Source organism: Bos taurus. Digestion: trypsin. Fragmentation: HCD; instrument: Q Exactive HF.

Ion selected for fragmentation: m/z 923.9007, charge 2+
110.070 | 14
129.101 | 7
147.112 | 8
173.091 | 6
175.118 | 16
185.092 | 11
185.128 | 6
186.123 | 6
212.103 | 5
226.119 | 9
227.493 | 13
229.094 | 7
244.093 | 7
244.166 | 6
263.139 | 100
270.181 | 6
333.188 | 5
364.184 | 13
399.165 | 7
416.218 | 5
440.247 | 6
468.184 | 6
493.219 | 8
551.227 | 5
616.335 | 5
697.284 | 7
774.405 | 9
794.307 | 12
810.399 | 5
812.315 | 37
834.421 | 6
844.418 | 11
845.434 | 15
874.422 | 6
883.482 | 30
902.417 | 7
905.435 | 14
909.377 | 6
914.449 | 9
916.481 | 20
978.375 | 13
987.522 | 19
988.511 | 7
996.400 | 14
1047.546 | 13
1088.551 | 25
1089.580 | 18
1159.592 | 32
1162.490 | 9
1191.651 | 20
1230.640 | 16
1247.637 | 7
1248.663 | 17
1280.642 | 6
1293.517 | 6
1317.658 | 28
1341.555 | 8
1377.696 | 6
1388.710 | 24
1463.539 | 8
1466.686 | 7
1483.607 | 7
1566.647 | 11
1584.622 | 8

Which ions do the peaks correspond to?
imm. H (110.070); b2 (244.093); y2 (263.139); y3 (364.184); b4 (468.184); b6 (697.284); b7-H2O (794.307); b7 (812.315); b8 (909.377); b9-H2O (978.375); b9 (996.400); b11-H2O (1162.490); b12-H2O (1293.517); b14 (1483.607); b15-H2O (1566.647)

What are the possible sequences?
ENHSQTDPSPSMTATPF
Match probability: 99%

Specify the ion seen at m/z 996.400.
The ion at m/z 996.400 is b9, corresponding to the first 9 residues (ENHSQTDPS), charge 1+.

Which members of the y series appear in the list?
y2 and y3.

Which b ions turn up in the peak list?
b2, b4, b6, b7, b8, b9 and b14.